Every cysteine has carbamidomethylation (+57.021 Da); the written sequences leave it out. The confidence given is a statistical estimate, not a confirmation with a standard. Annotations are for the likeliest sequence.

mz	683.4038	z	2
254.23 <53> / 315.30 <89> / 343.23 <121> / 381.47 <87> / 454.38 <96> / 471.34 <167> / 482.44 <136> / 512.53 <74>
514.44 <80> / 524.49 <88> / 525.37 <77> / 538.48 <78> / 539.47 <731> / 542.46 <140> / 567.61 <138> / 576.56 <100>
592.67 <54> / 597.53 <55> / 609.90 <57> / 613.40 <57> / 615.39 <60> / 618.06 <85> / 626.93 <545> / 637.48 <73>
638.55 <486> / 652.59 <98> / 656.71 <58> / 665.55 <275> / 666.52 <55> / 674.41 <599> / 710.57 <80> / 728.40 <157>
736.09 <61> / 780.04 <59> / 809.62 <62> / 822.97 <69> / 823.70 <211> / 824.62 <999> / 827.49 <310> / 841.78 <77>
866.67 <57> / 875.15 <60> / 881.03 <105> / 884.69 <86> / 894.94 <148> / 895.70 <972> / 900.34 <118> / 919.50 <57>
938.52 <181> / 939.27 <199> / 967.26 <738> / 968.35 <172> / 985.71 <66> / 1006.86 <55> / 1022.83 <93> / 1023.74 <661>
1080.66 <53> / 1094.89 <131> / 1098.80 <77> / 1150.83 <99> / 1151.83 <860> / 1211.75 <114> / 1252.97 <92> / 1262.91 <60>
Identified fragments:
mz,ion
381.47,y3 +LLK(+8.01)
482.44,y4 +T
539.47,y5 +G
638.55,y6 +V
824.62,y7 +W
895.70,y8 +A
1023.74,y9 +Q
512.53,y9^2
1094.89,y10 +A
1151.83,y11 +G
576.56,y11^2
1252.97,y12 +T
626.93,y12^2
343.23,b4
471.34,b5 +Q
542.46,b6 +A
728.40,b7 +W
827.49,b8 +V
884.69,b9 +G
985.71,b10 +T
1098.80,b11 +L
1211.75,b12 +L
567.61,y11-18^2
618.06,y12-18^2
254.23,b3-18
454.38,b5-17
710.57,b7-18
809.62,b8-18
866.67,b9-18
1080.66,b11-18
315.30,a4
514.44,a6
674.41,parent-18^2
Rank 1: ITGAQAWVGTLLK(+8.01)
Match confidence: 99%
Modified residues: a heavy SILAC label on K13
Error: +1.7 ppm
Intensity explained: 70%
Cleavages seen: 12 of 12
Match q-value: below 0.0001
Order taken from the database: none

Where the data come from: The analysed material came from Staphylococcus aureus subsp. aureus str. Newman. Digestion of the proteins employed trypsin. Fragmentation was done with CID. Fragment tolerance: 0.5 m/z.